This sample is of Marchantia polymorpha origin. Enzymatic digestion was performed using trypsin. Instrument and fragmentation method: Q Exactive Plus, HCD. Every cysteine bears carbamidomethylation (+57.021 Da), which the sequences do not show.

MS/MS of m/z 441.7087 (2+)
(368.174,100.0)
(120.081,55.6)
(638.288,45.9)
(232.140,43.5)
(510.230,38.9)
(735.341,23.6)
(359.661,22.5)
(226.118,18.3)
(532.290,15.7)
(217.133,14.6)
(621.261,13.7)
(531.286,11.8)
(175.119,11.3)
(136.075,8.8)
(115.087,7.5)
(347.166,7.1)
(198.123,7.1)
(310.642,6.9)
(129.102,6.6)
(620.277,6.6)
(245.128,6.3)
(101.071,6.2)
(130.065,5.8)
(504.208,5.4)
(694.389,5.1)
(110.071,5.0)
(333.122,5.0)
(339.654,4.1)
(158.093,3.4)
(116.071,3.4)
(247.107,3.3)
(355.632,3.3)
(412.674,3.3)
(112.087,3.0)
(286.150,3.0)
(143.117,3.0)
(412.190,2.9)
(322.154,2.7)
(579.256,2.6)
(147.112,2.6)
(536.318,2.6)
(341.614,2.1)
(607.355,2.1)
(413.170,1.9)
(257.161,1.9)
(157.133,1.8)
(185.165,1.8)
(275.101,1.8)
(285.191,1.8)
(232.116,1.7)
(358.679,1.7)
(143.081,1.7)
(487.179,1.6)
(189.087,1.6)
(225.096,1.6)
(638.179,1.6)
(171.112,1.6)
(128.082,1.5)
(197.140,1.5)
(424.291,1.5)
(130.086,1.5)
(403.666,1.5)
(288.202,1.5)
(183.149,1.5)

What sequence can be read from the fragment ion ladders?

The precursor sits at m/z 441.7087 with charge 2+, so the neutral mass is 881.403 Da.

y ladder as read from the C-terminus, with water plus a proton (19.018) as the base:
y1 175.119: +156.101 = R
y2 232.140: +57.021 = G
y3 347.166: +115.026 = D
y4 510.230: +163.064 = Y
y5 638.288: +128.058 = Q
y6 735.341: +97.053 = P
What remains between the final y ion and the whole peptide (MH+)? 147.07 = F

The peptide in the match is FPQYDGR, at 881.403 Da by calculation.

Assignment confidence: 99%
Peak annotations:
175.119,y1
232.140,y2
347.166,y3
510.230,y4
638.288,y5
735.341,y6
368.174,y6^2+
245.128,b2
158.093,y1-17
247.107,y4-17^2+
620.277,y5-18
621.261,y5-17
310.642,y5-18^2+
359.661,y6-17^2+
217.133,a2
198.123,int. PQ-28
226.118,int. PQ
504.208,int. PQYD
101.071,imm(Q)
112.087,imm(R-17)
120.081,imm(F)
136.075,imm(Y)